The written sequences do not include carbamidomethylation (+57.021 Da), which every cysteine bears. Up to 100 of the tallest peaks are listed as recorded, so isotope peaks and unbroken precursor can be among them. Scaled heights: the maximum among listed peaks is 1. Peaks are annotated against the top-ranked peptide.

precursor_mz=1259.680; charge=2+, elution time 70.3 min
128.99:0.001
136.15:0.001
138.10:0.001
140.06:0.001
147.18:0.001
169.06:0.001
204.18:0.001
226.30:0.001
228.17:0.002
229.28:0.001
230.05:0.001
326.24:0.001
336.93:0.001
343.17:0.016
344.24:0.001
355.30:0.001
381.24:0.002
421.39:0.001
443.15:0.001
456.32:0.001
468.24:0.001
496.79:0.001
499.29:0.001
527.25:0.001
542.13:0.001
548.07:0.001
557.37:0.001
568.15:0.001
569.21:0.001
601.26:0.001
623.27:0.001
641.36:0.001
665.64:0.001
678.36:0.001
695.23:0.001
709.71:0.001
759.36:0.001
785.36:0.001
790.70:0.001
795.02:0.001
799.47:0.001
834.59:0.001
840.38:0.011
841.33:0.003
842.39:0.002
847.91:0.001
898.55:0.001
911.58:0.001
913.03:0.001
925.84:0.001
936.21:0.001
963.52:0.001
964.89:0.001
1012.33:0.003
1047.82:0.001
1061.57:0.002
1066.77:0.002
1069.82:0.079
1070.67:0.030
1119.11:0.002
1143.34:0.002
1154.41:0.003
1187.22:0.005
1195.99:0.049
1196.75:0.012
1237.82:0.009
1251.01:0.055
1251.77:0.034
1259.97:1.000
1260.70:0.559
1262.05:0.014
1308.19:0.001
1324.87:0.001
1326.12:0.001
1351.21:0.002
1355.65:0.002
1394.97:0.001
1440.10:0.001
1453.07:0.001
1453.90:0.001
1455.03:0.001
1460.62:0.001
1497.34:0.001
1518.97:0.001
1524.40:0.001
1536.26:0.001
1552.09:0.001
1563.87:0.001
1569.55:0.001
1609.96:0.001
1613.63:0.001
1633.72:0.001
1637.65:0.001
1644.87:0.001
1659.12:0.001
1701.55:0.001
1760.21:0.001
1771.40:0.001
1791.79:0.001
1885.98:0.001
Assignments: b(2) = 228.17 | b(3) = 343.17 | y(3) = 381.24 | y(9) = 1066.77 | b(20)++ = 1069.82 | b(21)++ = 1143.34 | y(10) = 1195.99 | p-H2O++ = 1251.01
Peptide call: RADLAISAITITPERESVVDFSK [fairly high]
PTMs: none | Calculated monoisotopic mass: 2517.3439 Da | Bond coverage: 6 of 22 | Source protein: Glutamate receptor ionotropic, delta-1 (Grid1, Q61627) | Residues: 512-534 | Species: Mus musculus | Observed mass: 2517.345 Da | Residues the ladder does not order: R1-A2, L4-P13, R15-D20, S22-K23

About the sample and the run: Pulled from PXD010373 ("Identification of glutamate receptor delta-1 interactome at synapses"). Taxonomy: Mus musculus. The study maps proteins that bind the glutamate receptor delta-1 (GluD1) at developing synapses, to explain how it organises inhibitory synapses. GluD1 was immunoprecipitated from synaptic membrane fractions of postnatal day 15 mouse brains in three independent replicates, each compared with a control pull-down using total rabbit IgG. Recorded for this sample: strain: Swiss; material: brain synaptic membrane fraction; time: postnatal day 15; extract: immunoprecipitation, on-bead tryptic digest. Proteolytic enzyme: trypsin. Acquisition details: instrument Orbitrap Fusion Lumos, fragmentation HCD. MS2 resolution: low (0.5 m/z tolerance).